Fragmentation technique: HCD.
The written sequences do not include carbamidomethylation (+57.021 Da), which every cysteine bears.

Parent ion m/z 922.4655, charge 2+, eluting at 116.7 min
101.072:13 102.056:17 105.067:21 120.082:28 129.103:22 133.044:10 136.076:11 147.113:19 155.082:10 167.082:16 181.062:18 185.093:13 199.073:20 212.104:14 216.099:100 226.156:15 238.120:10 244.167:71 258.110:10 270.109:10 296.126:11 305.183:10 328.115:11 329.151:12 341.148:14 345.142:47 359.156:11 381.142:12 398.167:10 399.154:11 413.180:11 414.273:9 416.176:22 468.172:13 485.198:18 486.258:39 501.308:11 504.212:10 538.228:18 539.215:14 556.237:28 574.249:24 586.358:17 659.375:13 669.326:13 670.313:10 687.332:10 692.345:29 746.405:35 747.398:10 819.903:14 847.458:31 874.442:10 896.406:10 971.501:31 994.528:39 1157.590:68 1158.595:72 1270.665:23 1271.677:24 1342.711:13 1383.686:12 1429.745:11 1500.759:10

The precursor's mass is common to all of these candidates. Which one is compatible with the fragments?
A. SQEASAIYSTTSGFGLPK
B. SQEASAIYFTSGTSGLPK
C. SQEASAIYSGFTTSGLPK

Chosen: B (SQEASAIYFTSGTSGLPK). How many b and y ions does each candidate match? 11 for A, 15 for B and 12 for C.

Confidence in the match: near certain
Marked peaks: b2 (216.099), y11 13C (1158.595), y2 (244.167), y11 (1157.590), b3 (345.142), y10 (994.528), y8 (746.405), y9 (847.458), F immonium (120.082), b6-H2O (556.237), y12 13C (1271.677), b6 (574.249), y12 (1270.665), b4 (416.176), y1-H2O (129.103), b2-NH3 (199.073), y1 (147.113), b5-H2O (485.198), E immonium (102.056), y2-H2O (226.156), Q immonium (101.072), y7 (659.375), b7-H2O (669.326), Y immonium (136.076), b3-NH3 (328.115), y5 (501.308), int. EASA (359.156), b4-NH3 (399.154), b7 (687.332), int. QE (258.110), b4-H2O (398.167), b7-NH3 (670.313), y4 (414.273)